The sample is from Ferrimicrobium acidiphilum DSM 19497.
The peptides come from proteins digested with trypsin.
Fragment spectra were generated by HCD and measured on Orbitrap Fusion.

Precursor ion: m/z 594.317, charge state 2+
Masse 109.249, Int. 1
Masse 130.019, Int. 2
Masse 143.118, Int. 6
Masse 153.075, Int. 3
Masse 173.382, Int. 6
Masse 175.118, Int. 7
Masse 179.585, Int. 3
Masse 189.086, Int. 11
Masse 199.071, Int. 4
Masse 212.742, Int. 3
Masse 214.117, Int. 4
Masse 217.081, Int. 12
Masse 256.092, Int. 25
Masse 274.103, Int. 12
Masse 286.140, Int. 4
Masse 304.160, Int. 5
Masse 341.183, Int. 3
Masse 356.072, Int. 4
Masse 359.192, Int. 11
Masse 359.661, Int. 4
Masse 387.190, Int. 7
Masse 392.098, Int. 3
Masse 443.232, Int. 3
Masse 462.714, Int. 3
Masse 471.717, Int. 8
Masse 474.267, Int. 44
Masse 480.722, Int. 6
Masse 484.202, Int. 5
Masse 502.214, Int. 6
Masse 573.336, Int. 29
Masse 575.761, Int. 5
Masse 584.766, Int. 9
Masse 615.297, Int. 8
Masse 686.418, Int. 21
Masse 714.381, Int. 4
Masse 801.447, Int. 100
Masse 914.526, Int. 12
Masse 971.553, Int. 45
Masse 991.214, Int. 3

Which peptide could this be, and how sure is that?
{"DTGIDLVGIER": "secure, 99%"}

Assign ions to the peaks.
m/z 175.118: y1+
m/z 189.086: a2+
m/z 199.071: b2-H2O+
m/z 217.081: b2+
m/z 256.092: b3-H2O+
m/z 274.103: b3+
m/z 286.140: GID internal
m/z 304.160: y2+
m/z 359.192: a4+
m/z 387.190: b4+
m/z 474.267: y4+
m/z 484.202: b5-H2O+
m/z 502.214: b5+
m/z 573.336: y5+
m/z 615.297: b6+
m/z 686.418: y6+
m/z 801.447: y7+
m/z 914.526: y8+
m/z 971.553: y9+

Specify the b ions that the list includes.
b2, b3, b4, b5 and b6.

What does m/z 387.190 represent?
m/z 387.190: b4+, the first 4 residues (DTGI), charge 1+.

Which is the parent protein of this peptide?
Type I restriction enzyme EcoKI subunit R (FEAC_19760, A0A0D8FT05), residues 60 to 70 (shared; other genes: 1).